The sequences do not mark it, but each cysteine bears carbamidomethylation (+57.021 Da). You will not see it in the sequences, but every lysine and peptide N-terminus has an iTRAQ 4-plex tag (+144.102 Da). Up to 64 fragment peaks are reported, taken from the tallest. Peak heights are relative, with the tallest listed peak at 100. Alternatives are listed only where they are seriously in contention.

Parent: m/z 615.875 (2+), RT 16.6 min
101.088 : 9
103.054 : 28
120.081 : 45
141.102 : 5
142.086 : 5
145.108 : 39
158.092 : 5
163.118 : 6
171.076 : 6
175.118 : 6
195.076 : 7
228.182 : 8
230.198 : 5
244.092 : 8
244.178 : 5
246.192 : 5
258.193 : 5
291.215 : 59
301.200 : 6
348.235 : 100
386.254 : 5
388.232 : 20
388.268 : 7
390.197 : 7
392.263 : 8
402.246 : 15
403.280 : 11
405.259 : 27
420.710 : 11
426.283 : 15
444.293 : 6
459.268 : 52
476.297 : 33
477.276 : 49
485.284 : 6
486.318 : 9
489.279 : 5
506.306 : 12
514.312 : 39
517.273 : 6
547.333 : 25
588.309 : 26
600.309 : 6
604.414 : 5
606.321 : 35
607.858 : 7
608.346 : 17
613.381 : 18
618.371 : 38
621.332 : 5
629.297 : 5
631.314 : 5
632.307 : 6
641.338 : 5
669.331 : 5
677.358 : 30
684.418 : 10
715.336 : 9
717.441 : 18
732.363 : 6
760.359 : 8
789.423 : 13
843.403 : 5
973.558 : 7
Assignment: IAGQVAAANK - confident
PTMs: only the fixed ones
Formula: C48[13C]6H95N15[15N]2O15
Intensity explained: 40%
Bonds covered: 8 of 9
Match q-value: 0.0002
Protein match: Small ribosomal subunit protein eS19 (RPS19, P39019)
Location: 134-143
Neutral mass: 1229.735 Da
Residues whose order the peaks leave open: A2-G3
Assignments:
101.088 : 9 (unknown)
103.054 : 28 (unknown)
120.081 : 45 (unknown)
141.102 : 5 (unknown)
142.086 : 5 (unknown)
145.108 : 39 (tag ion)
158.092 : 5 (unknown)
163.118 : 6 (unknown)
171.076 : 6 (unknown)
175.118 : 6 (unknown)
195.076 : 7 (unknown)
228.182 : 8 (unknown)
230.198 : 5 (a1)
244.092 : 8 (unknown)
244.178 : 5 (unknown)
246.192 : 5 (unknown)
258.193 : 5 (b1)
291.215 : 59 (y1)
301.200 : 6 (unknown)
348.235 : 100 (unknown)
386.254 : 5 (b3)
388.232 : 20 (y2-NH3)
388.268 : 7 (unknown)
390.197 : 7 (unknown)
392.263 : 8 (unknown)
402.246 : 15 (unknown)
403.280 : 11 (unknown)
405.259 : 27 (y2)
420.710 : 11 (unknown)
426.283 : 15 (unknown)
444.293 : 6 (unknown)
459.268 : 52 (y3-NH3)
476.297 : 33 (y3)
477.276 : 49 (unknown)
485.284 : 6 (unknown)
486.318 : 9 (a4)
489.279 : 5 (unknown)
506.306 : 12 (unknown)
514.312 : 39 (b4)
517.273 : 6 (unknown)
547.333 : 25 (y4)
588.309 : 26 (unknown)
600.309 : 6 (unknown)
604.414 : 5 (unknown)
606.321 : 35 (unknown)
607.858 : 7 (unknown)
608.346 : 17 (unknown)
613.381 : 18 (b5)
618.371 : 38 (y5)
621.332 : 5 (unknown)
629.297 : 5 (unknown)
631.314 : 5 (unknown)
632.307 : 6 (unknown)
641.338 : 5 (unknown)
669.331 : 5 (unknown)
677.358 : 30 (unknown)
684.418 : 10 (b6)
715.336 : 9 (unknown)
717.441 : 18 (y6)
732.363 : 6 (unknown)
760.359 : 8 (unknown)
789.423 : 13 (unknown)
843.403 : 5 (unknown)
973.558 : 7 (y9)

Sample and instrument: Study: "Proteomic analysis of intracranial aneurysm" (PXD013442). Species of origin: Homo sapiens. Sample details: material: brain vessel tissue; groups in itraq mix: control and three intracranial aneurysm subgroups (pooled). Enzyme: trypsin. Mass spectrometer LTQ Orbitrap, fragmentation HCD.